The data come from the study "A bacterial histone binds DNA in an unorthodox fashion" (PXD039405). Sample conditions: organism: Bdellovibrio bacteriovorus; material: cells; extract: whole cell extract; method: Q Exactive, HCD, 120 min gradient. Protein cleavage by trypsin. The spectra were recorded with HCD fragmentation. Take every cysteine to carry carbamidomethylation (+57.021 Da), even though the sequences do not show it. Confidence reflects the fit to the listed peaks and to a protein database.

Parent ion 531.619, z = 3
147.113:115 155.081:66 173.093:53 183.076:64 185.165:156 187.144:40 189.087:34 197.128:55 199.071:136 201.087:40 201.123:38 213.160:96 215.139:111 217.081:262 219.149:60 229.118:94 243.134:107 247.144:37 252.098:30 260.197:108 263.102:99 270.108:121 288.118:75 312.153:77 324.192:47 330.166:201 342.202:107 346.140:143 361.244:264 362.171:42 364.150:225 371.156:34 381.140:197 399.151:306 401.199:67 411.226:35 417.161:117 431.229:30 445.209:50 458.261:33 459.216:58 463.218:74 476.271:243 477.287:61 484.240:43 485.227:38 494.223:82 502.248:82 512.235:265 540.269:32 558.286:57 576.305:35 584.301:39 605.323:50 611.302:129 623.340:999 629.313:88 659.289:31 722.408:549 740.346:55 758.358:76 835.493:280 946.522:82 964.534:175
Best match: EASELVELVFDTLK [0.99]
Elemental formula: C72H117N15O25 | Theoretical neutral mass: 1591.8345 Da | Matched intensity: 86% | Bonds covered: 11 of 13 | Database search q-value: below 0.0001 | Protein match: Integration host factor subunit alpha (ihfA, Q6MMJ0) | Protein positions: 20-33 | Protein's organism: Bdellovibrio bacteriovorus | Measured neutral mass: 1591.835 Da | Residues the ladder does not order: E1-A2, L5-V6
Peaks accounted for: 147.113 y1+, 173.093 a2+, 183.076 b2-H2O+, 185.165 int. LV-CO, 187.144 int. TL-CO, 189.087 int. SE-CO, 197.128 int. TL-H2O, 199.071 int. SE-H2O, 201.087 b2+, 201.123 int. VE-CO, 213.160 int. LV, 215.139 int. TL, 217.081 int. SE, 219.149 int. VF-CO, 229.118 int. VE, 243.134 int. EL, 247.144 int. VF, 260.197 y2+, 263.102 int. FD, 270.108 b3-H2O+, 288.118 b3+, 312.153 int. SEL-H2O, 324.192 int. ELV-H2O, 330.166 int. SEL, 342.202 int. ELV, 346.140 int. FDT-H2O, 361.244 y3+, 362.171 int. VFD, 364.150 int. FDT, 399.151 b4-H2O+, 417.161 b4+, 458.261 y4-H2O+, 463.218 int. VFDT, 476.271 y4+, 512.235 b5-H2O+, 605.323 y5-H2O+, 611.302 b6-H2O+, 623.340 y5+, 629.313 b6+, 722.408 y6+, 740.346 b7-H2O+, 758.358 b7+, 835.493 y7+, 946.522 y8-H2O+, 964.534 y8+